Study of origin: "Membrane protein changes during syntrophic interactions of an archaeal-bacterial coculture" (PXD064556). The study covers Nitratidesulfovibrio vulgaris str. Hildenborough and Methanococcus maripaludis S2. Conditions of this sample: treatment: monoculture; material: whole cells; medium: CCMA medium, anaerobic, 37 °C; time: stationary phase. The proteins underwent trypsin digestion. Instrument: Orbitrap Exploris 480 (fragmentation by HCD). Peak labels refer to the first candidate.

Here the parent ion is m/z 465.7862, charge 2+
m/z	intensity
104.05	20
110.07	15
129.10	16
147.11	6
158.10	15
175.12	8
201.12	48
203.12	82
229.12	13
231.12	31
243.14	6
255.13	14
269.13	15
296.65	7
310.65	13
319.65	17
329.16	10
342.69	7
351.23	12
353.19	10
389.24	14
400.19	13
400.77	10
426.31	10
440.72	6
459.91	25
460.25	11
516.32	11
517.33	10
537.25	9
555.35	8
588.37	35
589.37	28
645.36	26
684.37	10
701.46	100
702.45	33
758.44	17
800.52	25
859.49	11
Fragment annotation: 147.11 y1 +K, 589.37 y5, 702.45 y6 +I, 229.12 b2 +DI, 129.10 y1-H2O, 201.12 a2
Possible identities:
1. DIISINKK (prob. 0.98)
Monoisotopic mass: 929.5546 Da
Precursor error: +3.5 ppm
Intensity explained: 19%
Cleavages seen: 3 of 7
Protein match: Cobalamin (Vitamin B12) biosynthesis CbiG protein (cbiG, Q6LWW3)
Species: Methanococcus maripaludis
Measured neutral mass: 929.558 Da
Looks chimeric with: RGDAHTIEVLER, 3+, precursor 465.92. Ions: 175.12 y1, 329.16 b3, 400.19 b4, 516.32 y4, 537.25 b5, 645.36 y5, 758.44 y6, 859.49 y7